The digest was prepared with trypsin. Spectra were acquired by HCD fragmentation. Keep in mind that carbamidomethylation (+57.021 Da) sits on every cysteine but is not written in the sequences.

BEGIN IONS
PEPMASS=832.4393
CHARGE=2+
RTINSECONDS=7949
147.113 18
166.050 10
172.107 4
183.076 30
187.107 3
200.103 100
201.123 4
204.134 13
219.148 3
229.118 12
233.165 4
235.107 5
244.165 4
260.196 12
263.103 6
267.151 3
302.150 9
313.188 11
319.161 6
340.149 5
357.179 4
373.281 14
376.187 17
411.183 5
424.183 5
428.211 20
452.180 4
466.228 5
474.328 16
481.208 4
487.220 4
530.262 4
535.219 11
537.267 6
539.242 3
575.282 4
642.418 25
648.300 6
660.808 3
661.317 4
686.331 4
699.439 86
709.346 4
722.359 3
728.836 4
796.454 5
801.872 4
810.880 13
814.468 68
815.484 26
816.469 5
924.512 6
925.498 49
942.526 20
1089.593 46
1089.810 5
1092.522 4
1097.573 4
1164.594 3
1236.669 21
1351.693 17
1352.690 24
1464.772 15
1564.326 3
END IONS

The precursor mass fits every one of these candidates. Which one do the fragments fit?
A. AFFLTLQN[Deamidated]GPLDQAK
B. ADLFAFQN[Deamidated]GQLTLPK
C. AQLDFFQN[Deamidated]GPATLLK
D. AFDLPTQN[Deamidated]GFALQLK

C, AQLDFFQN[Deamidated]GPATLLK. Matched b and y ions per candidate: 1 for A, 3 for B, 16 for C and 2 for D.

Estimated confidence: 99%
Fragment annotation:
mz,ion
147.113,y1
172.107,a2
183.076,b2-NH3
200.103,b2
201.123,LD-CO internal
229.118,LD internal
235.107,DF-CO internal
260.196,y2
263.103,DF internal
313.188,b3
357.179,QLD internal
373.281,y3
376.187,LDF internal
411.183,b4-NH3
428.211,b4
474.328,y4
575.282,b5
642.418,y6
699.439,y7
796.454,y8-H2O
814.468,y8
924.512,y9-H2O
925.498,y9-NH3
942.526,y9
1089.593,y10
1236.669,y11
1351.693,y12
1352.690,y12 isotope
1464.772,y13